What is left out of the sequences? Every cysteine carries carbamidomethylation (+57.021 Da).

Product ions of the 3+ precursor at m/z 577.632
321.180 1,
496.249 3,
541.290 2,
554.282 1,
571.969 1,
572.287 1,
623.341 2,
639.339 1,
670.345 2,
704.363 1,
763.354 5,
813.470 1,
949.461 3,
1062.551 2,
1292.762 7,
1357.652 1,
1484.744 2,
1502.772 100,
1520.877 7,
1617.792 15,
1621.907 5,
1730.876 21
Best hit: IDPEK[hydroxyisobutyryl]LSVNSHFMK
Certainty: 40%
Matched peaks: 763.354 -> y6, 949.461 -> y8, 1062.551 -> y9, 1502.772 -> y12, 1617.792 -> y13, 1484.744 -> y12-H2O, 1730.876 -> p

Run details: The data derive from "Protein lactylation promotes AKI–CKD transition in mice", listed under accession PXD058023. Species sampled: Mus musculus. The digest was prepared with trypsin. Source instrument: timsTOF Pro. Note that fragments of known charge are reported as if singly charged.